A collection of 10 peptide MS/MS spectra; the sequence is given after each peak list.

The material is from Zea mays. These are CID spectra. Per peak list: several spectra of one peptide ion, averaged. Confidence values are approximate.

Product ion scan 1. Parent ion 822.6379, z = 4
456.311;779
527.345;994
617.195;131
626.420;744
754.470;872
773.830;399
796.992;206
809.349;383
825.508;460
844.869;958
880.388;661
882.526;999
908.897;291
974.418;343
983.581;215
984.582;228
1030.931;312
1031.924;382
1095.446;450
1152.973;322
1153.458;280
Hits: {"AEPAEHRPAEEEEAAAAGEDEDTGAQVAPIVK": "high, 90%"}
Bonds covered: 14 of 31; Order not fixed by the main ion series: A1-A14, E19-D20, P29-K32
Assigned peaks:
ion	m/z
y9	882.526
y5	527.345
b16^2+	844.869
y7	754.470
y4	456.311
y6	626.420
b17^2+	880.388
y8	825.508
b21^2+	1095.446
b14^2+	773.830
b15^2+	809.349
b22^2+	1152.973
b20^2+	1030.931
b18^2+	908.897
b22^2+ isotope	1153.458
y10 isotope	984.582
y10	983.581

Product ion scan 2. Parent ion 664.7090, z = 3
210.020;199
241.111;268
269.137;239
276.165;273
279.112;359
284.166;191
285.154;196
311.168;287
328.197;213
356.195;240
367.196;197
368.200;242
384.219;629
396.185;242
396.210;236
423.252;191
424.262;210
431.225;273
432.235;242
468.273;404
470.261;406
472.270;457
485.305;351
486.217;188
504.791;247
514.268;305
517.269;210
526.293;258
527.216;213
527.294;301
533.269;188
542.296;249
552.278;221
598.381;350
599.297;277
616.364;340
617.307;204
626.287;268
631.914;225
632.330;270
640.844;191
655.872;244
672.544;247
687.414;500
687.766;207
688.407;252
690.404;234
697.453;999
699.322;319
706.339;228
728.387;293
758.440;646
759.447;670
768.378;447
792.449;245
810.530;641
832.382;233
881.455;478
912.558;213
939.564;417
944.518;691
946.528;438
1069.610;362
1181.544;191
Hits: {"AAAAAAAVQAGAEEIVLQPIK": "high, 90%"}
Bonds covered: 7 of 20; Order not fixed by the main ion series: A6-E13, Q18-K21
Assigned peaks:
ion	m/z
y6	697.453
y7	810.530
y18-NH3^2+	881.455
y8	939.564
y4-NH3	468.273
y4	485.305
y5	598.381
y9-NH3^2+	526.293
b5	356.195
a5	328.197
b4	285.154

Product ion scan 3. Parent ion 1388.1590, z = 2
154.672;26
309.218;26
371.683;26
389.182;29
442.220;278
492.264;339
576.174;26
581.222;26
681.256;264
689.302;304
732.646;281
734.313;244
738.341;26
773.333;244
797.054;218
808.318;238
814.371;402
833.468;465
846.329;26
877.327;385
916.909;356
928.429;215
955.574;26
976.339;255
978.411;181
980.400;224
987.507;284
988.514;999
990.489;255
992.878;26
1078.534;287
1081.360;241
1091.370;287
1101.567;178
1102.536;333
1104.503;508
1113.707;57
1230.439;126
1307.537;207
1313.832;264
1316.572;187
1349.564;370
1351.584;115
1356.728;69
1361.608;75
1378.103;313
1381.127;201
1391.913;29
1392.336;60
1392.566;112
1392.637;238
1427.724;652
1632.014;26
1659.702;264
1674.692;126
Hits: {"ALEEQYGGEEELPQTNPGLNNTPFK": "high, 90%"}
Bonds covered: 6 of 24; Order not fixed by the main ion series: A1-Y6, G7-L12, P13-T15, P17-G18, L19-N21, T22-K25
Assigned peaks:
ion	m/z
y13	1427.724
y7	833.468
y4	492.264
y9	987.507
b6	734.313
b7-H2O	773.333
y10	1101.567
b15	1674.692

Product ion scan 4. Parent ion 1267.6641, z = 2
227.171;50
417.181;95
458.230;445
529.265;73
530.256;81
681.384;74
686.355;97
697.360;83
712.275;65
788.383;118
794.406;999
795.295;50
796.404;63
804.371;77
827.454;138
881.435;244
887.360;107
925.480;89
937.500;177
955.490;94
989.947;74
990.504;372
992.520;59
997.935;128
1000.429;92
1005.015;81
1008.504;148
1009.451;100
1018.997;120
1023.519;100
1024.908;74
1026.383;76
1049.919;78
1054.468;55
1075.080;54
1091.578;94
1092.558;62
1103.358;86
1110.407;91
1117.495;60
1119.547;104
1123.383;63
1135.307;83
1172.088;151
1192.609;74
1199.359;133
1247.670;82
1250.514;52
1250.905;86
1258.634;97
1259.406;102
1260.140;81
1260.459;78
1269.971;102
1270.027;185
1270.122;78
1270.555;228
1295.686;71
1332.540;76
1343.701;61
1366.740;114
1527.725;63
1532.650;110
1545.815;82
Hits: {"ASLINSLQNATQTTTPVPPAAPDAR": "high, 90%"}
Bonds covered: 8 of 24; Order not fixed by the main ion series: A1-Q8, N9-T13, P16-V17, P19-A20, P22-R25
Assigned peaks:
ion	m/z
y8	794.406
y4	458.230
y10	990.504
b8	827.454
y16-H2O^2+	788.383
p-H2O^2+	1258.634
y11	1091.578
y7	697.360
b7-H2O	681.384
y12	1192.609
y5	529.265
b15-NH3	1527.725

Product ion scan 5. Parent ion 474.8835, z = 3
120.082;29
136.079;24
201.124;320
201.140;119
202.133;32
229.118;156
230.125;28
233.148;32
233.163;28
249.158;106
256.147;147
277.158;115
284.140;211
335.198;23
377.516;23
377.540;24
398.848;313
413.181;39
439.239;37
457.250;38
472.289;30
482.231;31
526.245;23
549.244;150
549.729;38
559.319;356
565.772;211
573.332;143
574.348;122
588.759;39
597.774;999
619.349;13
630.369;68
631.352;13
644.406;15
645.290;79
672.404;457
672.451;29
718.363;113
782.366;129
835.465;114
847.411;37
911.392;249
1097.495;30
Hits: {"DIPWEHYM[Oxidation]STK": "very high, 99%"}
Bonds covered: 7 of 10; Order not fixed by the main ion series: D1-I2, S9-K11
Assigned peaks:
ion	m/z
y9^2+	597.774
a2	201.124
y9^3+	398.848
y7	911.392
y9-CH4SO^2+	565.772
internal PW	284.140
b2	229.118
y8^2+	549.244
internal PW-CO	256.147
y6	782.366
y6-CH4SO	718.363
y5	645.290
y9-H2O^2+	588.759
internal PWE	413.181
y7-CH4SO	847.411
y4	482.231
y8	1097.495
b2 isotope	230.125
immonium Y	136.079
y3	335.198

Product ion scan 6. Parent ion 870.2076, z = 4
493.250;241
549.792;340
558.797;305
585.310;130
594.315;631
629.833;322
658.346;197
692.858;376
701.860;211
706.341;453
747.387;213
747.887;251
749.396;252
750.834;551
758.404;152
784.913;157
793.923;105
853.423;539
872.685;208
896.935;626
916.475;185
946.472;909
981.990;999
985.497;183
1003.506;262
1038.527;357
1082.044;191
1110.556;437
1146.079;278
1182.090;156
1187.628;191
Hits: {"APHSLEAPLSLAAGSLAVSPDGSISAELSHPSRPR": "high, 90%"}
Bonds covered: 13 of 34; Order not fixed by the main ion series: A1-A7, P8-L9, P20-D21, G22-R35
Assigned peaks:
ion	m/z
y19^2+	981.990
y18^2+	946.472
b12^2+	594.315
y17^2+	896.935
y16^2+	853.423
b7	706.341
y22^2+	1110.556
b15-H2O^2+	692.858
y20^2+	1038.527
b11-H2O^2+	549.792
b13^2+	629.833
b11^2+	558.797
y23^2+	1146.079
b10	1003.506
y14^2+ isotope	747.887
b10-H2O^2+	493.250
y14^2+	747.387
b15^2+	701.860
b14^2+	658.346
y21^2+	1082.044
b12	1187.628
b9	916.475
b10-H2O	985.497
b17-H2O^2+	784.913
b16^2+	758.404
b12-H2O^2+	585.310
b17^2+	793.923

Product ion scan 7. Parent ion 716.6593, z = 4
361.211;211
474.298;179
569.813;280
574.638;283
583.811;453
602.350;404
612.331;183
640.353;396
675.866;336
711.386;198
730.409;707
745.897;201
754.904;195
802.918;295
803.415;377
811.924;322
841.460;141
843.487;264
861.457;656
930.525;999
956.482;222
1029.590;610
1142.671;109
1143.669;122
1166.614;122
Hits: {"AALPHHTIDPILAASNVIVSLQQLVSR": "very high, 99%"}
Bonds covered: 16 of 26; Order not fixed by the main ion series: A1-I8, P10-I11, V25-R27
Assigned peaks:
ion	m/z
y8	930.525
y6	730.409
b17^2+	861.457
y9	1029.590
b11^2+	583.811
y5	602.350
b12^2+	640.353
b16-NH3^2+	803.415
b13^2+	675.866
b16^2+	811.924
b16-H2O^2+	802.918
b17^3+	574.638
y7	843.487
b9	956.482
y3	361.211
b15-H2O^2+	745.897
b14^2+	711.386
b15^2+	754.904
b18^3+	612.331
y4	474.298
b8	841.460
b11	1166.614
y10 isotope	1143.669
y10	1142.671

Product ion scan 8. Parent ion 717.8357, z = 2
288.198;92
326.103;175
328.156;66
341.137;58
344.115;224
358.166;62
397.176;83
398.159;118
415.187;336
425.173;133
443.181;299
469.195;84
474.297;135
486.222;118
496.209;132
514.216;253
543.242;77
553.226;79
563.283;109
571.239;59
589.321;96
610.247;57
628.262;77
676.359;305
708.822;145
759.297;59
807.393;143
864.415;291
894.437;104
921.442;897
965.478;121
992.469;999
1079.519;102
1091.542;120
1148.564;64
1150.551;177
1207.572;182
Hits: {"DGGGGVAGGMSDSVLR": "very high, 99%"}
Bonds covered: 10 of 15; Order not fixed by the main ion series: D1-G4, S13-V14, L15-R16
Assigned peaks:
ion	m/z
y10	992.469
y9	921.442
a6	415.187
y6	676.359
b6	443.181
y8	864.415
b7	514.216
b5	344.115
b5-H2O	326.103
p-H2O^2+	708.822
y7	807.393
y4	474.297
b6-H2O	425.173
b7-H2O	496.209
y11	1091.542
a7	486.222
y5	589.321
y2	288.198
b8-H2O	553.226
b9	628.262
a8	543.242
y12	1148.564
b8	571.239
b10	759.297
b9-H2O	610.247

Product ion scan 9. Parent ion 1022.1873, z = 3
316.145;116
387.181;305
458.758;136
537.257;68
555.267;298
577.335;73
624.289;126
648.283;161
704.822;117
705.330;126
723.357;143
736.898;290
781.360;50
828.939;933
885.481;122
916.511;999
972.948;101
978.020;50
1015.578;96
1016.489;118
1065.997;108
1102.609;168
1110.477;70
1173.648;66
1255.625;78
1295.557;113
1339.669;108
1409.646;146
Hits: {"DSLAPAPEDDVNALPSPTTASVPELLAAFR": "high, 90%"}
Bonds covered: 13 of 29; Order not fixed by the main ion series: D1-L3, P5-A6, P7-E8, D9-V11, N12-A13, P15-S16, P17-T19, P23-L25, L26-R30
Assigned peaks:
ion	m/z
y8	916.511
y16^2+	828.939
b4	387.181
b6	555.267
y14^2+	736.898
y10	1102.609
y8^2+	458.758
y17^2+	885.481
p-NH3^3+	1016.489
b3	316.145
b13	1295.557
y26^2+	1339.669
y9	1015.578
y24^2+	1255.625
y5	577.335
b11	1110.477
b6-H2O	537.257
y11	1173.648
y19^2+	978.020
b8	781.360

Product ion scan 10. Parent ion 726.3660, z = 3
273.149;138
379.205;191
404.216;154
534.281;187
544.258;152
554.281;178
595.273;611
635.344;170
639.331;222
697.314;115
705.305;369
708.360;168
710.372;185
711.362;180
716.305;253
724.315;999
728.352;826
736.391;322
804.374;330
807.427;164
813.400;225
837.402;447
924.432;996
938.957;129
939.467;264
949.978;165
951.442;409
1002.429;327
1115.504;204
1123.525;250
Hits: {"ASAAPVAAAAATTAQSLEESFGR": "high, 90%"}
Bonds covered: 9 of 22; Order not fixed by the main ion series: A1-A4, P5-A8, A10-T13, A14-Q15, E19-S20, F21-R23
Assigned peaks:
ion	m/z
y6	724.315
y8	924.432
y5	595.273
y7	837.402
y19^2+ isotope	939.467
y10	1123.525
b8	639.331
y3	379.205
b9	710.372
y19^2+	938.957